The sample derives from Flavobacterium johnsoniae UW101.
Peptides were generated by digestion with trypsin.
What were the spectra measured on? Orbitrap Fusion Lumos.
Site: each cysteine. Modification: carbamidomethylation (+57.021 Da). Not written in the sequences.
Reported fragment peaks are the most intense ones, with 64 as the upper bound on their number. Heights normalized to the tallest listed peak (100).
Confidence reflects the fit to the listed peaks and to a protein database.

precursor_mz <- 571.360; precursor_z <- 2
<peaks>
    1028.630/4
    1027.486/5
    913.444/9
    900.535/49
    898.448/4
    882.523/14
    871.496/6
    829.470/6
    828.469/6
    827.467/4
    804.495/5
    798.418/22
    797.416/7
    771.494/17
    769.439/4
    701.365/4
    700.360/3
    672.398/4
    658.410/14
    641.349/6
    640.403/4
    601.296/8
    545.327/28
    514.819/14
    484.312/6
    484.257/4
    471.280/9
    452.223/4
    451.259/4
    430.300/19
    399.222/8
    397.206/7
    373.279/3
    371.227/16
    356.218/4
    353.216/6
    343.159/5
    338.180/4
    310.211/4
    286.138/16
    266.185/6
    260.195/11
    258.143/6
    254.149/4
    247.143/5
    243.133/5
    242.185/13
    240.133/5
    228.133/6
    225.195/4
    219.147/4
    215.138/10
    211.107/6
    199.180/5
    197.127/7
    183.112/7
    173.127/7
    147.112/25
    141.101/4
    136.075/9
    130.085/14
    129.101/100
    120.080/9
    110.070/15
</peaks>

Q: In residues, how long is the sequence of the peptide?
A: Its length is 10 residues.

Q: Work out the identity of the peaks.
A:
ion	m/z
y(1) +K	147.11
y(2) +I	260.20
y(3) +L	373.28
y(4) +G	430.30
y(5) +N(+0.98)	545.33
y(6) +L	658.41
y(7) +I	771.49
y(8) +E	900.54
y(9) +K	1028.63
y(9)^2	514.82
b(2) +IK	242.19
b(3) +E	371.23
b(4) +I	484.31
b(7) +LN(+0.98)G	769.44
b(8) +L	882.52
y(1)-H2O	129.10
y(1)-NH3	130.09
b(3)-H2O	353.22
int. LN(+0.98)G	286.14
int. EIL	356.22
int. ILN(+0.98)G	399.22

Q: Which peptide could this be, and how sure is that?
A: IKEILN(+0.98)GLIK, probability 0.99